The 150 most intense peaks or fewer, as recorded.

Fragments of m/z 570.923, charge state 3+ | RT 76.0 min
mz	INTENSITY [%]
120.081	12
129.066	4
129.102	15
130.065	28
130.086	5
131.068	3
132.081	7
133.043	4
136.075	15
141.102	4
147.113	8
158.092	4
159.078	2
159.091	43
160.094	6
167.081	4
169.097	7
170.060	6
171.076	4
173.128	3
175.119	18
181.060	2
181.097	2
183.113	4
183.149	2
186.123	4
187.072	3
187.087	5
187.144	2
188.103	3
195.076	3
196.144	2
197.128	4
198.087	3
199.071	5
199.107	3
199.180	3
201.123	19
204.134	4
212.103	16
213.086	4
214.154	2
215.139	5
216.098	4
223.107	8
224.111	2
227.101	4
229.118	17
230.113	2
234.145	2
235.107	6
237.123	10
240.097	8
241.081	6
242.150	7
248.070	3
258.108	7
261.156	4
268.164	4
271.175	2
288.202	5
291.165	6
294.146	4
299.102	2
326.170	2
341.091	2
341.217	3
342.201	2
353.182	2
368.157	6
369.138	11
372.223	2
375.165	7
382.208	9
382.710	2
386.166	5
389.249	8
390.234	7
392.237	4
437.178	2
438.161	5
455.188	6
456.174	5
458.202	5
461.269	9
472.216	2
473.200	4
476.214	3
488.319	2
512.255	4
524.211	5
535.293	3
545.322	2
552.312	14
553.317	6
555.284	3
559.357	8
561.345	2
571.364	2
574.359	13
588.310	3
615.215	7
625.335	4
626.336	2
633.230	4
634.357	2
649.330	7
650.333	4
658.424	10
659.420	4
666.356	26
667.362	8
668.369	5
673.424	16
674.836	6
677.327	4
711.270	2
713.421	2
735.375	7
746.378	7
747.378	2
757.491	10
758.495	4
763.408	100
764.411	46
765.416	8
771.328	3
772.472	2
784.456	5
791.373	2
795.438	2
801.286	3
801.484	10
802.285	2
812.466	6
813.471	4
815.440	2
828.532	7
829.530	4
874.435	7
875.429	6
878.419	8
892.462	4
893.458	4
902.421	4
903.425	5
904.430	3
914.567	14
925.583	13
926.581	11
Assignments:
y1 +R 175.119
y2 +I 288.202
y3 +T 389.249
y4 +Y 552.312
y5 +N 666.356
y6 +P 763.408
y6++ 382.208
b2 +QE 258.108
b3 +Q 386.166
b4 +S 473.200
b5 +C[Carbamidomethyl] 633.230
y1-NH3 158.092
y2-NH3 271.175
y3-NH3 372.223
y3-H2O++ 186.123
y5-NH3 649.330
y6-NH3 746.378
y7-H2O 874.435
b2-H2O 240.097
b2-NH3 241.081
b3-H2O 368.157
b3-NH3 369.138
b4-H2O 455.188
b4-NH3 456.174
b5-H2O 615.215
a2 230.113
internal TI-CO 187.144
internal QS-CO 188.103
internal TI-H2O 197.128
internal QS-H2O 198.087
internal EP-CO 199.107
internal PN 212.103
internal TI 215.139
internal QS 216.098
internal EP 227.101
internal SC[Carbamidomethyl] 248.070
internal PNY 375.165
internal PNYT 476.214
imm(C(cam)) 133.043
imm(Y) 136.075
imm(W) 159.091
imm(W) isotope 160.094
y6++ isotope 382.710
y4 isotope 553.317
y5-NH3 isotope 650.333
y5 isotope 667.362
y5 2nd isotope 668.369
y6-NH3 isotope 747.378
y6 isotope 764.411
y6 2nd isotope 765.416
Assignment: QEQSC[Carbamidomethyl]WEPNYTIR
Confidence: 99%
Elemental formula: C73H107N21O25S
Monoisotopic mass: 1709.7468 Da
Matched intensity: 48%
Backbone bonds with an ion: 10 of 12
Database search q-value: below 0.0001
Organism: Mytilus edulis
Further peaks fit a co-eluting peptide: VELQVIAVSGK/2 at m/z 571.84, with y1 147.113, y2 204.134, b2 229.118, y3 291.165, b3 342.201, y4 390.234, y5 461.269, y6 574.359, y7 673.424, y8 801.484, y9 914.567

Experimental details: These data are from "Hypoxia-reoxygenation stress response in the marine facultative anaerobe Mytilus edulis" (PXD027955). Origin (species): Mytilus edulis. Sample details: material: digestive gland mitochondria; extract: phosphoprotein enrichment; treatment: hypoxia-reoxygenation (10 min anoxia, 15 min reoxygenation). Protease used: trypsin. Spectra were acquired on Q Exactive.